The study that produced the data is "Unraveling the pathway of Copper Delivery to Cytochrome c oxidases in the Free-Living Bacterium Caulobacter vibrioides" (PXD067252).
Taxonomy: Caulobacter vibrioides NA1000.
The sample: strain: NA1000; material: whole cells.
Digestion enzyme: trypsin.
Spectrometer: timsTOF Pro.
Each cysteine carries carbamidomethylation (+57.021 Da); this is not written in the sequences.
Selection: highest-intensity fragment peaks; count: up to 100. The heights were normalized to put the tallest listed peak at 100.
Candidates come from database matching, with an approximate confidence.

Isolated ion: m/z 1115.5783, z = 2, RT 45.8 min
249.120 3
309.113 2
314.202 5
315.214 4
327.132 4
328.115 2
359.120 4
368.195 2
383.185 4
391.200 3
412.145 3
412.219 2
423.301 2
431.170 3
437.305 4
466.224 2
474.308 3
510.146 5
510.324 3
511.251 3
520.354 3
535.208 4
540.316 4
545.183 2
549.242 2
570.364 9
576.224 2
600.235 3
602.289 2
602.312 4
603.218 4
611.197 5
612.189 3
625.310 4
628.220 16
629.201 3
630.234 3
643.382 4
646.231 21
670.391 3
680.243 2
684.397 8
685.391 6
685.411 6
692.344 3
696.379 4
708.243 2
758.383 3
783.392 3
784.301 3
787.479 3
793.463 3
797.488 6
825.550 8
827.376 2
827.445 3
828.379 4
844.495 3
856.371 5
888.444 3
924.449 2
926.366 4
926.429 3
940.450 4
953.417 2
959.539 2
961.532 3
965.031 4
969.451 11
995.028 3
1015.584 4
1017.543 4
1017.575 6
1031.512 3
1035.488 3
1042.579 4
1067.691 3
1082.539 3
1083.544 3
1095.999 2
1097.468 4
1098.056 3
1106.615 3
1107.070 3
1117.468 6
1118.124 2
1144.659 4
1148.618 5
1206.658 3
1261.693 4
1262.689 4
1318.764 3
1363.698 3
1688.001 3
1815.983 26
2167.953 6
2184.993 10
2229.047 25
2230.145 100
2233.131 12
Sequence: EGDQDTPIILMGYLNPVLNK (prob. 99%)
Explained intensity: 42%
Cleavages seen: 10 of 19
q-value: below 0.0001
Source protein: Tryptophan synthase alpha chain (trpA, B8H661)
Position in protein: 92-111
Ions assigned: y5 (570.364), y6 (684.397), y7 (797.488), y9 (1017.575), y10 (1148.618), y11 (1261.693), y17^2 (965.031), b5 (545.183), b6 (646.231), b8 (856.371), b9 (969.451), b10 (1082.539), b4-H2O (412.145), b6-H2O (628.220), b6-NH3 (629.201), a8 (828.379), precursor-NH3^2 (1107.070), precursor (2230.145), int(DQD) (359.120), int(YLN) (391.200), b10 13C (1083.544), y11 13C (1262.689)